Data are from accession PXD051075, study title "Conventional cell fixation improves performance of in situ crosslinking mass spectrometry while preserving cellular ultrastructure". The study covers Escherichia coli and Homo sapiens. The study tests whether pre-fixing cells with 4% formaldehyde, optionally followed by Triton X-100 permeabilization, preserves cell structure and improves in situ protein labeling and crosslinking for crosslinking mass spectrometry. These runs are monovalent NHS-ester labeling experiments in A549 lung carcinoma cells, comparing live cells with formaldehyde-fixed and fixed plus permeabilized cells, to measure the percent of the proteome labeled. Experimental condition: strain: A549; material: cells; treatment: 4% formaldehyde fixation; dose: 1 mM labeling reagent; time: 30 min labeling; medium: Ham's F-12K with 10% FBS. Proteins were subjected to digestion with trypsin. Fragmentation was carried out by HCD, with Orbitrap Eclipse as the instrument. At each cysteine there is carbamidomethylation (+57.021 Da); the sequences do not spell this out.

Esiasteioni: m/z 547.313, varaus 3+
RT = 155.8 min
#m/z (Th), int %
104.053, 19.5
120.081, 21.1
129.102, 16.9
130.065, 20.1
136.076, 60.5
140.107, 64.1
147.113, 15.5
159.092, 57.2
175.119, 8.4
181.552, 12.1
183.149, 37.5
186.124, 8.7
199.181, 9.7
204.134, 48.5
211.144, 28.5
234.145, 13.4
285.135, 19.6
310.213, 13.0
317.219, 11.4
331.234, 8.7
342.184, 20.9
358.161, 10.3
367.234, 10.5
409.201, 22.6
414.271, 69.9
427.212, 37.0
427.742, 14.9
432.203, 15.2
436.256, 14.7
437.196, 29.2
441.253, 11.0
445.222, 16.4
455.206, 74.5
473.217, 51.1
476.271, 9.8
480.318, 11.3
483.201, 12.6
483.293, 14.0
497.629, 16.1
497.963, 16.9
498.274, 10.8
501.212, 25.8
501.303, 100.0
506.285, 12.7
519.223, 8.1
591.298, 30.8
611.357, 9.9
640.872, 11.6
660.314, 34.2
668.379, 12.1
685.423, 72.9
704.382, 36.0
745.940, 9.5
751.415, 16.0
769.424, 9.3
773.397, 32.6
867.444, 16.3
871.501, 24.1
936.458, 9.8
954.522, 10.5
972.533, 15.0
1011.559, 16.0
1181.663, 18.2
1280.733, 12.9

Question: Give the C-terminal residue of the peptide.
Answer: K, that is, lysine.

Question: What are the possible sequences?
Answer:
- MPIVGLGTWK(+56.03)SPLGK (0.90)

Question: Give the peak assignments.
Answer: 147.11: y1 +K | 204.13: y2 +G | 317.22: y3 +L | 414.27: y4 +P | 501.30: y5 +S | 685.42: y6 +K(+56.03) | 871.50: y7 +W | 436.26: y7++ | 342.18: b3 +MPI | 441.25: b4 +V | 498.27: b5 +G | 611.36: b6 +L | 668.38: b7 +G | 769.42: b8 +T | 129.10: y1-H2O | 186.12: y2-H2O | 483.29: y5-H2O | 427.74: y7-NH3++ | 1011.56: y9-H2O | 506.29: y9-H2O++ | 1181.66: y11-H2O | 1280.73: y12-H2O | 640.87: y12-H2O++ | 745.94: y14-H2O++ | 751.42: b8-H2O | 183.15: int PI-CO | 211.14: int PI | 310.21: int PIV | 367.23: int PIVG | 480.32: int PIVGL | 104.05: M immonium | 159.09: W immonium

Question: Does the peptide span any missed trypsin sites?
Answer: Zero missed sites.